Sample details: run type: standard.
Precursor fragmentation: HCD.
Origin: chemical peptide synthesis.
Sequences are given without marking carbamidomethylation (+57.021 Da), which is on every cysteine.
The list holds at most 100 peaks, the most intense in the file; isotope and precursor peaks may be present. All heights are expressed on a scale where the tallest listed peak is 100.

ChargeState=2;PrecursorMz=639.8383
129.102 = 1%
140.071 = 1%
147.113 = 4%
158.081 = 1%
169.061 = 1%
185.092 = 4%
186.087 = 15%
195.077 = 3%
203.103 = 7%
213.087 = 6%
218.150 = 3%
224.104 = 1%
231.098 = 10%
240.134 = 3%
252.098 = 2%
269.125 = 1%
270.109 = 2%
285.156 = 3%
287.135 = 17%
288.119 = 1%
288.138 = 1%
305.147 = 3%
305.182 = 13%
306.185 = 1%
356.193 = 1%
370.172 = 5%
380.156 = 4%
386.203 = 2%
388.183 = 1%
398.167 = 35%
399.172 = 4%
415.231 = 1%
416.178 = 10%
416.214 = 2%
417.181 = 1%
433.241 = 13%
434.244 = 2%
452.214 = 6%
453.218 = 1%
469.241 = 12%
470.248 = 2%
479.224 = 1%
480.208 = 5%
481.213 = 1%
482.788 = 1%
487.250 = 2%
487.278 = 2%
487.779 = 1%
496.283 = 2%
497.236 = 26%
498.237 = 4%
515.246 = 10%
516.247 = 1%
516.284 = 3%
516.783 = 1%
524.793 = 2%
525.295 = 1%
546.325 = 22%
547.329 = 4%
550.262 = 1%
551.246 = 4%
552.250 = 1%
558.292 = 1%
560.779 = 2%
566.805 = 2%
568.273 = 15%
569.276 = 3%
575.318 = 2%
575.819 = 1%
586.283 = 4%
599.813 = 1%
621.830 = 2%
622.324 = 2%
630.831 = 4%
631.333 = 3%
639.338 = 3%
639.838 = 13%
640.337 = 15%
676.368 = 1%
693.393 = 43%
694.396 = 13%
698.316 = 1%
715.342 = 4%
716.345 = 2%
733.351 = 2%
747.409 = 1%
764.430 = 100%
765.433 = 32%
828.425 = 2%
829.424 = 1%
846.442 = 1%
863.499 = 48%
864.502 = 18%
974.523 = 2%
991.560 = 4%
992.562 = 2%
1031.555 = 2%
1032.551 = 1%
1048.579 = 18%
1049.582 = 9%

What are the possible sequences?
* ETGQVAFLQSAK [firm, 99%]

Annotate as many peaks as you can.
| m/z | ion |
|---|---|
| 129.102 | y1-18 |
| 147.113 | y1 |
| 186.087 | int GQ |
| 203.103 | a2 |
| 213.087 | b2-18 |
| 218.150 | y2 |
| 231.098 | b2 |
| 269.125 | int TGQ-18 |
| 270.109 | b3-18 |
| 285.156 | int GQV |
| 287.135 | int TGQ |
| 288.119 | b3 |
| 288.138 | int TGQ M+1 |
| 305.182 | y3 |
| 306.185 | y3 M+1 |
| 356.193 | int GQVA |
| 386.203 | int TGQV |
| 388.183 | a4 |
| 398.167 | b4-18 |
| 399.172 | b4-18 M+1 |
| 415.231 | y4-18 |
| 416.178 | b4 |
| 416.214 | y4-17 |
| 417.181 | b4 M+1 |
| 433.241 | y4 |
| 434.244 | y4 M+1 |
| 487.250 | a5 |
| 487.278 | y9-18^2 |
| 487.779 | y9-18^2 M+1 |
| 496.283 | y9^2 |
| 497.236 | b5-18 |
| 498.237 | b5-18 M+1 |
| 515.246 | b5 |
| 516.247 | b5 M+1 |
| 516.284 | y10-17^2 |
| 516.783 | y10-17^2 M+1 |
| 524.793 | y10^2 |
| 525.295 | y10^2 M+1 |
| 546.325 | y5 |
| 547.329 | y5 M+1 |
| 558.292 | a6 |
| 566.805 | y11-17^2 |
| 568.273 | b6-18 |
| 569.276 | b6-18 M+1 |
| 575.318 | y11^2 |
| 575.819 | y11^2 M+1 |
| 586.283 | b6 |
| 630.831 | precursor-18^2 |
| 631.333 | precursor-18^2 M+1 |
| 639.838 | precursor^2 |
| 640.337 | precursor^2 M+1 |
| 676.368 | y6-17 |
| 693.393 | y6 |
| 694.396 | y6 M+1 |
| 715.342 | b7-18 |
| 716.345 | b7-18 M+1 |
| 733.351 | b7 |
| 747.409 | y7-17 |
| 764.430 | y7 |
| 765.433 | y7 M+1 |
| 828.425 | b8-18 |
| 829.424 | b8-18 M+1 |
| 846.442 | b8 |
| 863.499 | y8 |
| 864.502 | y8 M+1 |
| 974.523 | y9-17 |
| 991.560 | y9 |
| 992.562 | y9 M+1 |
| 1031.555 | y10-17 |
| 1032.551 | y10-17 M+1 |
| 1048.579 | y10 |
| 1049.582 | y10 M+1 |

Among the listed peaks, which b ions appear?
b2, b3, b4, b5, b6, b7 and b8.

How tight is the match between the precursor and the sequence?
We calculate m/z 639.8381, so the error is +0.4 ppm.

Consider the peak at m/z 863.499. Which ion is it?
The signal at m/z 863.499 corresponds to y8, namely the last 8 residues (VAFLQSAK), charge 1+.

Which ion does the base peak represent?
It is y7 at m/z 764.430: the last 7 residues (AFLQSAK), charge 1+.